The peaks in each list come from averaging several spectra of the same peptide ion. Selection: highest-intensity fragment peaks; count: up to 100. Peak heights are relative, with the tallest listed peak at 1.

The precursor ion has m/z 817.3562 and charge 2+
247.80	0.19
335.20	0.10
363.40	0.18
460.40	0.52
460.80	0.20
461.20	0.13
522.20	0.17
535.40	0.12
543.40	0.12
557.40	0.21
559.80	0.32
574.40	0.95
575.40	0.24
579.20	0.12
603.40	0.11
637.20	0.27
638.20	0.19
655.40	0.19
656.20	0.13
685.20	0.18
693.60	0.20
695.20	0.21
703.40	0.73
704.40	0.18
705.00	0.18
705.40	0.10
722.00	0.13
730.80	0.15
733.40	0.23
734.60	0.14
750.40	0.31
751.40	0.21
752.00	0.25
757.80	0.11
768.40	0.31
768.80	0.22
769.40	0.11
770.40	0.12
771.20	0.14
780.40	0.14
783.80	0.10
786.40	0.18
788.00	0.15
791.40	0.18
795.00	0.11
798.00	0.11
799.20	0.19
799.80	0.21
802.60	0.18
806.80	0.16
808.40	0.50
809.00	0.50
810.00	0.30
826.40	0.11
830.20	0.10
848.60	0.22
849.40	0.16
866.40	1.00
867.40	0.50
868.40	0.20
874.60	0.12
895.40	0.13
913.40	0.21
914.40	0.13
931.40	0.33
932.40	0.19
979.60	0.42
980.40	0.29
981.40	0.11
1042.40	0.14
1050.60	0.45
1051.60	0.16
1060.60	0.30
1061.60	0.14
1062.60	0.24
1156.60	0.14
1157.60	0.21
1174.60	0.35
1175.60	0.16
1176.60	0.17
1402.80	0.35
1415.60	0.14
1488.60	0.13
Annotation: 363.40 = y3+, 460.40 = y4+, 557.40 = y5-NH3+, 574.40 = y5+, 575.40 = y5+ M+1, 655.40 = b6+, 703.40 = y6+, 704.40 = y6+ M+1, 750.40 = b7-H2O+, 768.40 = b7+, 808.40 = parent-H2O++, 866.40 = y7+, 867.40 = y7+ M+1, 913.40 = b8-H2O+, 914.40 = b8-H2O+ M+1, 931.40 = b8+, 932.40 = b8+ M+1, 979.60 = y8+, 980.40 = y8+ M+1, 1050.60 = y9+, 1051.60 = y9+ M+1, 1060.60 = b9+, 1061.60 = b9+ M+1, 1156.60 = b10-H2O+, 1157.60 = b10-NH3+, 1174.60 = b10+, 1175.60 = b10+ M+1, 1415.60 = y12+
Best hit: SMSDYALYENPDTK [99%]
Modified residues: none | Formula: C70H104N16O27S | Calculated monoisotopic mass: 1632.6978 Da | Matched intensity: 50% | Cleavages seen: 8 of 13 | Taxon: Danio rerio

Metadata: The sample originates from Danio rerio. How were the ions fragmented? By CID. MS2 resolution: low (0.5 m/z tolerance).